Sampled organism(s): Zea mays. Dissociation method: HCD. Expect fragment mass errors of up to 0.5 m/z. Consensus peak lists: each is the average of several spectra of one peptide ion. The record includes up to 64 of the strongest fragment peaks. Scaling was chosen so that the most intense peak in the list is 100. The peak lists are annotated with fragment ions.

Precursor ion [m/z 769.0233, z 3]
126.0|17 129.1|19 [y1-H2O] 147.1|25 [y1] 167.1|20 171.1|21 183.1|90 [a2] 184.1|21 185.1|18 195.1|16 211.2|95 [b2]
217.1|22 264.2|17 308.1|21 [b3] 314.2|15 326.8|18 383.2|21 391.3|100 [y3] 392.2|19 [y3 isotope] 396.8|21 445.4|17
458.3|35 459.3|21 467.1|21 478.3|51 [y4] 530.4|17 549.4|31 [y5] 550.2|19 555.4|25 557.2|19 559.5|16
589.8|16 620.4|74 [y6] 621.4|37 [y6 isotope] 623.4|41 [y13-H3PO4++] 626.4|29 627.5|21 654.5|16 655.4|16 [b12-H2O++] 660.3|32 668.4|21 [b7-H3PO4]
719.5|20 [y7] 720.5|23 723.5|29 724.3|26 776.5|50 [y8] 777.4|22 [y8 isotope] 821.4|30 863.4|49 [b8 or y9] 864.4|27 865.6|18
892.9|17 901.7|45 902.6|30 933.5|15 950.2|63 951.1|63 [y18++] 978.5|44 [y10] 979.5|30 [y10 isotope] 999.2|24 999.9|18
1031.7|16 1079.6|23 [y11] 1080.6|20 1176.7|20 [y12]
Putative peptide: LPPPPPS(ph)PVS(ph)PTDSGVAASPFK, very strong
Matched intensity: 51% | Cleavages seen: 13 of 21